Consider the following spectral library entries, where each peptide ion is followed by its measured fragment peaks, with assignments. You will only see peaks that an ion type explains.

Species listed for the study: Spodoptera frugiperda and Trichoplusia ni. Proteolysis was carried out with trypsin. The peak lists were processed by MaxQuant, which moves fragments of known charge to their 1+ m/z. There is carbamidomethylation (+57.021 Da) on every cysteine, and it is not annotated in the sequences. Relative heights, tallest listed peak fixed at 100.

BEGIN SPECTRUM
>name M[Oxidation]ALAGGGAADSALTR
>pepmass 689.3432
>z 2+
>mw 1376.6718
m/z       Abund     ion
=============================
112.087   7         imm(R-NH3)
129.066   21        int. AG
155.082   10        b2-CH4SO
158.092   14        y1-NH3
175.119   75        y1
191.085   37        a2
219.080   69        b2
268.166   24        b3-CH4SO
304.170   9         a3
314.153   8         b3-H2O
332.164   74        b3
547.320   44        y5
662.350   9         y6
733.383   11        y7
804.423   7         y8
861.442   16        y9
918.467   24        y10
975.485   100       y11
1046.523  100       y12
1159.607  22        y13
END SPECTRUM
Probability correct: 99%

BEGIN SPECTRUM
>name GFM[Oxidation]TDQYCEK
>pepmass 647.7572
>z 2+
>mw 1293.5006
m/z       Abund     ion
=============================
120.081   68        imm(F)
129.102   22        y1-H2O
130.086   15        y1-NH3
133.043   8         imm(C(cam))
136.076   18        imm(Y)
147.113   24        y1
177.102   100       a2
205.097   37        b2
221.096   6         int. M[Oxidation]T-CO
244.093   9         int. DQ
249.091   9         int. M[Oxidation]T
258.145   15        y2-H2O
276.155   13        y2
288.134   10        b3-CH4SO
290.080   9         int. CE
324.101   5         int. YC
345.140   8         int. TDQ
352.133   14        b3
364.118   5         int. M[Oxidation]TD
407.155   5         int. DQY
436.186   46        y3
599.250   31        y4
709.297   5         y5-H2O
710.282   15        y5-NH3
727.307   19        y5
842.333   29        y6
925.372   5         y7-H2O
943.382   40        y7
1026.417  16        y8-CH4SO
1072.406  8         y8-H2O
1090.416  6         y8
END SPECTRUM
Probability correct: 99%

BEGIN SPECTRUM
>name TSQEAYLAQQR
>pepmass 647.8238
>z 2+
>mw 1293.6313
m/z       Abund     ion
=============================
136.076   68        imm(Y)
161.092   24        a2
175.119   84        y1
299.135   19        b3-H2O
431.238   26        y3
502.274   70        y4
778.418   100       y6
849.459   87        y7
864.421   67        b8
978.501   61        y8
1088.548  26        y9-H2O
END SPECTRUM
Probability correct: 99%

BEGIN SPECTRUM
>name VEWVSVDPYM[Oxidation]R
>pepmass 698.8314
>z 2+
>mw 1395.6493
m/z       Abund     ion
=============================
136.076   100       imm(Y)
158.092   4         y1-NH3
159.092   97        imm(W)
175.119   24        y1
201.124   26        a2
229.118   30        b2
415.198   19        b3
518.273   77        y4-CH4SO
582.271   52        y4
633.300   6         y5-CH4SO
819.399   37        y7-CH4SO
883.398   24        y7
918.471   15        y8-CH4SO
982.467   9         y8
1104.549  9         y9-CH4SO
END SPECTRUM
Probability correct: 99%